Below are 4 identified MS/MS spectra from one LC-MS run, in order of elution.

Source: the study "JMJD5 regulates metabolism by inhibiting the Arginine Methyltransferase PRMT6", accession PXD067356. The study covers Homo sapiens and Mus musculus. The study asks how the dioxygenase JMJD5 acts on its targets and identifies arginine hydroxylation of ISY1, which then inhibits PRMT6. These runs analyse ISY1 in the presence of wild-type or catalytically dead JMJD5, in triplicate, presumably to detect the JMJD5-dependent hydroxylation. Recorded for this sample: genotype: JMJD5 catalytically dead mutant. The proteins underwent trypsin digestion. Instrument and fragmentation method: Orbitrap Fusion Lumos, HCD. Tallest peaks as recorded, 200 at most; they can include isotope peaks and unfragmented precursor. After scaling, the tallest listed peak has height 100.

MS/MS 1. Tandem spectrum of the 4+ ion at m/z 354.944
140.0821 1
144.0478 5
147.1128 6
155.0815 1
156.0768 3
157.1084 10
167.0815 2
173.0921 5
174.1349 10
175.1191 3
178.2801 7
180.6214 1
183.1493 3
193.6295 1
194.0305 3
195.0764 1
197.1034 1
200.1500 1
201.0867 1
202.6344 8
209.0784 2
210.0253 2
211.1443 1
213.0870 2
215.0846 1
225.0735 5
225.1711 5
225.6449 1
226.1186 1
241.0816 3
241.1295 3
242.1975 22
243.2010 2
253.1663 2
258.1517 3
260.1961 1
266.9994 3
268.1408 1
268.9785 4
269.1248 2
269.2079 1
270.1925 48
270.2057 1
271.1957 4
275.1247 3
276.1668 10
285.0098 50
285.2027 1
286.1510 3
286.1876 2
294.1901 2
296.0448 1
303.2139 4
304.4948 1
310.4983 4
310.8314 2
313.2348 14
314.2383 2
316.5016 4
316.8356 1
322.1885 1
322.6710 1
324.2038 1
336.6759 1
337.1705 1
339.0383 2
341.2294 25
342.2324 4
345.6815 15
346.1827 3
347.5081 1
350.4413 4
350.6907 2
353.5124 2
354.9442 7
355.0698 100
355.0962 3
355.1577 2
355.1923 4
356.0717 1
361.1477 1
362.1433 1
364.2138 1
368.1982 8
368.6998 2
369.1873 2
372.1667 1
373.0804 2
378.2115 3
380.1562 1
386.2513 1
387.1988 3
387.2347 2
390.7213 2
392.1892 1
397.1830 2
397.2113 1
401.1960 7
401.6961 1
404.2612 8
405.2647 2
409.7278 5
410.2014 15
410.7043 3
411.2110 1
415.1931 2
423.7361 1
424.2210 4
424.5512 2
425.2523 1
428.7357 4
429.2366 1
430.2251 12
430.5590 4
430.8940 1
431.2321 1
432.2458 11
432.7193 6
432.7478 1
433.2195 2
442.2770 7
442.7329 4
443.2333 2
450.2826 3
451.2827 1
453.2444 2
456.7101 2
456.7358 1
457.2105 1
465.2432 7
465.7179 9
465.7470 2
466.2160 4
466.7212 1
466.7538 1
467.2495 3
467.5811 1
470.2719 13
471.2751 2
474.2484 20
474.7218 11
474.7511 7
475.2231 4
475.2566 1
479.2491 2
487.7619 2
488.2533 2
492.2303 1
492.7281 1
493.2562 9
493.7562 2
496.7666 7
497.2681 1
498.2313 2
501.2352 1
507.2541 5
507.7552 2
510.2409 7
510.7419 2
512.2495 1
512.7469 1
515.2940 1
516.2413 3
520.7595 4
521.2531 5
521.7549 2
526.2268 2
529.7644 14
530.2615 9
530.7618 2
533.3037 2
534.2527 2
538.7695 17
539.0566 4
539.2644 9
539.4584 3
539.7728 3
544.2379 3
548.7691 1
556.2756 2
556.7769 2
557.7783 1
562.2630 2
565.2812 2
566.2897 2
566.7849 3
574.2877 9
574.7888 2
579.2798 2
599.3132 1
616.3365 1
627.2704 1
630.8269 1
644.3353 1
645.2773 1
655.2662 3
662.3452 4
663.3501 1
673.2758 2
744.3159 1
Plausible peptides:
* RLAEEREETRK (prob. 99%)
Mods: none
Explained intensity: 41%
Bond coverage: 10 of 10
Source protein: Microprocessor complex subunit DGCR8 (DGCR8, Q8WYQ5)
Species: Homo sapiens
Precursor neutral mass: 1415.747 Da
Ion assignments: 147.11 is y1, 303.21 is y2, 404.26 is y3, 202.63 is y3^2+, 533.30 is y4, 662.35 is y5, 409.73 is y6^2+, 474.25 is y7^2+, 316.50 is y7^3+, 538.77 is y8^2+, 574.29 is y9^2+, 630.83 is y10^2+, 270.19 is b2, 341.23 is b3, 470.27 is b4, 599.31 is b5, 378.21 is b6^2+, 442.73 is b7^2+, 507.25 is b8^2+, 424.22 is b10^3+, 285.20 is y2-18, 286.19 is y2-17, 386.25 is y3-18, 387.23 is y3-17, 193.63 is y3-18^2+, 515.29 is y4-18, 258.15 is y4-18^2+, 644.34 is y5-18, 322.67 is y5-18^2+, 465.24 is y7-18^2+, 529.76 is y8-18^2+, 565.28 is y9-18^2+, 253.17 is b2-17, 324.20 is b3-17, 453.24 is b4-17, 548.77 is b9-18^2+, 242.20 is a2, 313.23 is a3, 442.28 is a4, 350.44 is precursor-18^4+, 350.69 is precursor-17^4+, 354.94 is precursor^4+, 173.09 is int AE-28, 201.09 is int AE, 268.14 is int ER-18, 286.15 is int ER, 369.19 is int ETR-18, 387.20 is int ETR, 397.18 is int EER-18, 415.19 is int EER, 516.24 is int REET, 544.24 is int EERE, 243.20 is a2 isotope, 271.20 is b2 isotope, 314.24 is a3 isotope, 316.84 is y7^3+ isotope, 342.23 is b3 isotope, 405.26 is y3 isotope, 424.55 is b10^3+ isotope, 443.23 is b7^2+ isotope, 465.75 is y7-18^2+ isotope, 471.28 is b4 isotope, 474.75 is y7^2+ isotope, 475.26 is y7^2+ 2nd isotope, 507.76 is b8^2+ isotope, 530.26 is y8-18^2+ isotope, 530.76 is y8-18^2+ 2nd isotope, 574.79 is y9^2+ isotope, 663.35 is y5 isotope

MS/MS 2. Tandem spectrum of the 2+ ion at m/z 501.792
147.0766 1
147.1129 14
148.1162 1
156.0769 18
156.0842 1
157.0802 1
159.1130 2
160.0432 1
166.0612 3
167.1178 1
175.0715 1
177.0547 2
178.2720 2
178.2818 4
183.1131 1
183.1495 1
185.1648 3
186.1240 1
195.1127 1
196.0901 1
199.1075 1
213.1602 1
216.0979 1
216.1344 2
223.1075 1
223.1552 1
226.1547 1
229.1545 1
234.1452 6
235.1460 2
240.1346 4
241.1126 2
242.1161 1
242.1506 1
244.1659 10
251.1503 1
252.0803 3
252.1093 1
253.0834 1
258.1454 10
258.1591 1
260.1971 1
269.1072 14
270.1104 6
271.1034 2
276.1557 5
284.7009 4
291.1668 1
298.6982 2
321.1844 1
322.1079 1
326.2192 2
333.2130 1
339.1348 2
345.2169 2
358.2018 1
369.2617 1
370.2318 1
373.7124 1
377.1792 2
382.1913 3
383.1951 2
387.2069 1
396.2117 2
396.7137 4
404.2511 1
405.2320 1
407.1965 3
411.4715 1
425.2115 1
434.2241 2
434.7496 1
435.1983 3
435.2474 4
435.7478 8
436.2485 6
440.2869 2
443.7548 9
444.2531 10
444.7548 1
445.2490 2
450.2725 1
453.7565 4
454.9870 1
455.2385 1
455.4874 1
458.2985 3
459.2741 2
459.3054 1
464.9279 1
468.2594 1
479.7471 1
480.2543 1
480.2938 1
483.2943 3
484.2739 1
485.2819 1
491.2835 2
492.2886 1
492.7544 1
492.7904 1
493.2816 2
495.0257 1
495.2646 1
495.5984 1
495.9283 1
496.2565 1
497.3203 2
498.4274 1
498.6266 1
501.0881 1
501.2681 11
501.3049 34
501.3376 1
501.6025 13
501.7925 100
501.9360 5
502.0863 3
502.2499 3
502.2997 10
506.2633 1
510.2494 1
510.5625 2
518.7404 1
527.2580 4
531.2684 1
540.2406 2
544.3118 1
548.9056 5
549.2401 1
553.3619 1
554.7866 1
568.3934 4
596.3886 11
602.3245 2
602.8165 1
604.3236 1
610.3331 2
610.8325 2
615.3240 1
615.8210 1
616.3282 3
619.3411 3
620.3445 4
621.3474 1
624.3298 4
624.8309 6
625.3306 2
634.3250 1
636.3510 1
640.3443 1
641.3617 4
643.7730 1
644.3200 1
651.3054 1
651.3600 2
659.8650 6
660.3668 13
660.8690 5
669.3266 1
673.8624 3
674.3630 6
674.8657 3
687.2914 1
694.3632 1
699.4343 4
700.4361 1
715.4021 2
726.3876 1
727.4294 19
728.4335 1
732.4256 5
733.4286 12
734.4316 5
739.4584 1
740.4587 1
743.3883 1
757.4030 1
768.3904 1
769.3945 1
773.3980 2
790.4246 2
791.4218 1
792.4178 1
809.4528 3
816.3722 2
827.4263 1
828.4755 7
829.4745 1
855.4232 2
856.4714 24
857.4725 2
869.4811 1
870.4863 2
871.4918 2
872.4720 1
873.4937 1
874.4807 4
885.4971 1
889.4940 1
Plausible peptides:
* LVRQVMEK (prob. 99%)
Mods: none
Explained intensity: 34%
Bond coverage: 7 of 7
Precursor neutral mass: 1001.569 Da
Ion assignments: 147.11 is y1, 276.16 is y2, 407.20 is y3, 506.26 is y4, 634.33 is y5, 790.42 is y6, 889.49 is y7, 445.25 is y7^2+, 213.16 is b2, 369.26 is b3, 497.32 is b4, 596.39 is b5, 298.70 is b5^2+, 727.43 is b6, 856.47 is b7, 258.15 is y2-18, 773.40 is y6-17, 387.21 is y6-17^2+, 872.47 is y7-17, 480.29 is b4-17, 185.16 is a2, 568.39 is a5, 699.43 is a6, 828.48 is a7, 493.28 is precursor-17^2+, 501.79 is precursor^2+, 148.12 is y1 isotope, 700.44 is a6 isotope, 728.43 is b6 isotope, 791.42 is y6 isotope, 792.42 is y6 2nd isotope, 829.47 is a7 isotope, 857.47 is b7 isotope

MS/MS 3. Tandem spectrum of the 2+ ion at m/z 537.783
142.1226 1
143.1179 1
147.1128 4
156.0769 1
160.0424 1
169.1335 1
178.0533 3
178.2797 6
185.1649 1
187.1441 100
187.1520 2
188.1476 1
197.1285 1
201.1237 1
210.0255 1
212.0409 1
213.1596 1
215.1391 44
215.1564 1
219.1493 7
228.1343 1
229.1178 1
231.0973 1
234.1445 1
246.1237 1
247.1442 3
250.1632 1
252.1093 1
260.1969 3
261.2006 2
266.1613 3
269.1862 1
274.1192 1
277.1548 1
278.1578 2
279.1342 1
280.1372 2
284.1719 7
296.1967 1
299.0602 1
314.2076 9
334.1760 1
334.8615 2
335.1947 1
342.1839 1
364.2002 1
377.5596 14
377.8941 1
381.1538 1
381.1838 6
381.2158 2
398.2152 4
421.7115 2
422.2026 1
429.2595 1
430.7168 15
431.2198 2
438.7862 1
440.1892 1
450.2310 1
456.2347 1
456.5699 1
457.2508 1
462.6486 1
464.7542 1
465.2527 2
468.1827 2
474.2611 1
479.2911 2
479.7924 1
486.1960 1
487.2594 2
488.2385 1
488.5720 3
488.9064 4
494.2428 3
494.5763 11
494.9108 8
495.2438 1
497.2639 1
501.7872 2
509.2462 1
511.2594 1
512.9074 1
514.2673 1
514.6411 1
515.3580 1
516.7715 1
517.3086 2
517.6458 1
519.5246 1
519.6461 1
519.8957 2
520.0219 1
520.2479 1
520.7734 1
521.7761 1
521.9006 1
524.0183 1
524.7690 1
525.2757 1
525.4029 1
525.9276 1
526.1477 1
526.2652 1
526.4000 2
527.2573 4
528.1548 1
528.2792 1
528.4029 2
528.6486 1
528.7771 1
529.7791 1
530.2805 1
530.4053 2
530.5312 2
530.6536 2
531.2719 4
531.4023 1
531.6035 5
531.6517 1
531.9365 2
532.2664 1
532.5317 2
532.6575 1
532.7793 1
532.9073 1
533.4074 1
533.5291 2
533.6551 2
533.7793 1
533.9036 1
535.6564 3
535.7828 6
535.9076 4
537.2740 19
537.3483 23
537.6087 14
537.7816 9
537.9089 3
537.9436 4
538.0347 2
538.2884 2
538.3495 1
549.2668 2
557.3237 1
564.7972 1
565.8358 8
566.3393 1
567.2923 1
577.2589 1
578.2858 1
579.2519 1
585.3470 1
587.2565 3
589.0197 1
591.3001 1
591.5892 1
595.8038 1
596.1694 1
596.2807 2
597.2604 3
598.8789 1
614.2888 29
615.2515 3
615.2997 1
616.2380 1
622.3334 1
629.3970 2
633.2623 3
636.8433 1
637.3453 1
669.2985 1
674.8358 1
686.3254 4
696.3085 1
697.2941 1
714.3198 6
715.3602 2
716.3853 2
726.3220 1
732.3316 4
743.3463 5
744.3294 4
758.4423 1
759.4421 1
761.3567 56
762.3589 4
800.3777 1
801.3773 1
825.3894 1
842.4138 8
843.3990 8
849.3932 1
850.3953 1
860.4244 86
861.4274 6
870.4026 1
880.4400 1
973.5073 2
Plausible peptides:
* TIVFSENHK (prob. 99%)
Mods: none
Explained intensity: 58%
Bond coverage: 8 of 8
Source protein: Outer kinetochore KNL1 complex subunit KNL1 (KNL1, Q8NG31)
Species: Homo sapiens
Precursor neutral mass: 1073.551 Da
Ion assignments: 147.11 is y1, 284.17 is y2, 398.22 is y3, 527.26 is y4, 614.29 is y5, 761.36 is y6, 381.18 is y6^2+, 860.42 is y7, 430.72 is y7^2+, 973.51 is y8, 487.26 is y8^2+, 215.14 is b2, 314.21 is b3, 266.16 is y2-18, 509.25 is y4-18, 596.28 is y5-18, 597.26 is y5-17, 743.35 is y6-18, 744.33 is y6-17, 842.41 is y7-18, 843.40 is y7-17, 421.71 is y7-18^2+, 422.20 is y7-17^2+, 197.13 is b2-18, 296.20 is b3-18, 187.14 is a2, 528.78 is precursor-18^2+, 537.78 is precursor^2+, 185.16 is int IV-28, 213.16 is int IV, 219.15 is int VF-28, 247.14 is int VF, 252.11 is int NH, 334.18 is int VFS, 381.15 is int ENH, 468.18 is int SENH, 188.15 is a2 isotope, 431.22 is y7^2+ isotope, 762.36 is y6 isotope, 861.43 is y7 isotope

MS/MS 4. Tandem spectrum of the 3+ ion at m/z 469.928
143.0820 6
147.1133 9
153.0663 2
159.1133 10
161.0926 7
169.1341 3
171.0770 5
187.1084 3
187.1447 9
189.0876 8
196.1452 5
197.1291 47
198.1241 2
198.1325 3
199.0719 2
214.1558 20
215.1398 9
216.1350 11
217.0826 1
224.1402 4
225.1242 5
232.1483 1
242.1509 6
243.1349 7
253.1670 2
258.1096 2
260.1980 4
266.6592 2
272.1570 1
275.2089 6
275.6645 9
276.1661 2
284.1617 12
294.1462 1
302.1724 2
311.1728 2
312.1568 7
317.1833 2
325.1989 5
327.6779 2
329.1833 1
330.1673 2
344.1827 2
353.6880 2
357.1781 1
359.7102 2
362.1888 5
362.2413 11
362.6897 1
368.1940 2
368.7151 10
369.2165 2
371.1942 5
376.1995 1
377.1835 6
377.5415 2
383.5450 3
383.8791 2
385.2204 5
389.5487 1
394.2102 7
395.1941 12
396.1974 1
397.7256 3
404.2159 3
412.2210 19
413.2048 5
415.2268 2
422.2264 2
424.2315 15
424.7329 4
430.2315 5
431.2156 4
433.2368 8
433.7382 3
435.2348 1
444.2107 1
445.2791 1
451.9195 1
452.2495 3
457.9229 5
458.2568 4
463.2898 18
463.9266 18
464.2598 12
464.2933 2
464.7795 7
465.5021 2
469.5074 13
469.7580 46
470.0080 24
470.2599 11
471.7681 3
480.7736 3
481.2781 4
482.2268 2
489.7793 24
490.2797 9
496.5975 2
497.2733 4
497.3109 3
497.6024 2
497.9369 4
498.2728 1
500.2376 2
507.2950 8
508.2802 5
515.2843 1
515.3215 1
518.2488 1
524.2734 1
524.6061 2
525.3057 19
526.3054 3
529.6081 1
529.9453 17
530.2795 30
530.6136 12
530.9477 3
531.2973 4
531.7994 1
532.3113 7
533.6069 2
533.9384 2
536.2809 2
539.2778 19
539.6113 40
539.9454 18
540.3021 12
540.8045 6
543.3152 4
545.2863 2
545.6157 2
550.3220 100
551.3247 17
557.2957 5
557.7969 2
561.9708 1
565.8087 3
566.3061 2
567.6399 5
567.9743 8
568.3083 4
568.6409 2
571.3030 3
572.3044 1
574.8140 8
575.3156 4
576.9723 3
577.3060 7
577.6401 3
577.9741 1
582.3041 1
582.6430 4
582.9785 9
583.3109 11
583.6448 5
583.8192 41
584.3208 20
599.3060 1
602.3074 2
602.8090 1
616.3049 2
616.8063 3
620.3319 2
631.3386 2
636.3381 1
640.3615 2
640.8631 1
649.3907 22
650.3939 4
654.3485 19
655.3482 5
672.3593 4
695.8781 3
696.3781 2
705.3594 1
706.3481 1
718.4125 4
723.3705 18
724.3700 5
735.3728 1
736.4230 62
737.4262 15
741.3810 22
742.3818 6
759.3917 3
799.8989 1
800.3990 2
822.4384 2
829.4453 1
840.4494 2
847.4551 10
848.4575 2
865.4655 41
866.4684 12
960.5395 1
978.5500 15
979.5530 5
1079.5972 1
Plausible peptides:
* QISTLESVSTSKK (prob. 99%)
Mods: none
Explained intensity: 63%
Bond coverage: 12 of 12
Source protein: E3 UFM1-protein ligase 1 (UFL1, O94874)
Species: Homo sapiens
Precursor neutral mass: 1406.762 Da
Ion assignments: 147.11 is y1, 275.21 is y2, 362.24 is y3, 463.29 is y4, 232.15 is y4^2+, 550.32 is y5, 275.66 is y5^2+, 649.39 is y6, 325.20 is y6^2+, 736.42 is y7, 368.72 is y7^2+, 865.47 is y8, 433.24 is y8^2+, 978.55 is y9, 489.78 is y9^2+, 1079.60 is y10, 540.30 is y10^2+, 583.82 is y11^2+, 389.55 is y11^3+, 640.36 is y12^2+, 242.15 is b2, 329.18 is b3, 430.23 is b4, 543.32 is b5, 672.36 is b6, 759.39 is b7, 631.34 is b12^2+, 445.28 is y4-18, 532.31 is y5-18, 266.66 is y5-18^2+, 718.41 is y7-18, 359.71 is y7-18^2+, 847.46 is y8-18, 424.23 is y8-18^2+, 960.54 is y9-18, 480.77 is y9-18^2+, 531.30 is y10-18^2+, 574.81 is y11-18^2+, 224.14 is b2-18, 225.12 is b2-17, 311.17 is b3-18, 312.16 is b3-17, 412.22 is b4-18, 413.20 is b4-17, 525.31 is b5-18, 654.35 is b6-18, 741.38 is b7-18, 840.45 is b8-18, 214.16 is a2, 515.32 is a5, 463.93 is precursor-18^3+, 159.11 is int SV-28, 161.09 is int ST-28, 171.08 is int ST-18, 187.11 is int SV, 187.14 is int TL-28, 189.09 is int ST, 197.13 is int TL-18, 198.12 is int SK-18, 199.07 is int ES-18, 215.14 is int TL, 216.14 is int SK, 217.08 is int ES, 243.13 is int LE, 284.16 is int IST-18, 302.17 is int IST, 317.18 is int TSK, 330.17 is int LES, 344.18 is int TLE, 404.22 is int STSK, 431.22 is int STLE, 198.13 is int TL-18 isotope, 276.17 is y5^2+ isotope, 369.22 is y7^2+ isotope, 424.73 is y8-18^2+ isotope, 433.74 is y8^2+ isotope, 464.26 is precursor-18^3+ isotope, 464.29 is y4 isotope, 481.28 is y9-18^2+ isotope, 490.28 is y9^2+ isotope, 526.31 is b5-18 isotope, 531.80 is y10-18^2+ isotope, 540.80 is y10^2+ isotope, 551.32 is y5 isotope, 575.32 is y11-18^2+ isotope, 584.32 is y11^2+ isotope, 640.86 is y12^2+ isotope, 650.39 is y6 isotope, 655.35 is b6-18 isotope, 737.43 is y7 isotope, 742.38 is b7-18 isotope, 848.46 is y8-18 isotope, 866.47 is y8 isotope, 979.55 is y9 isotope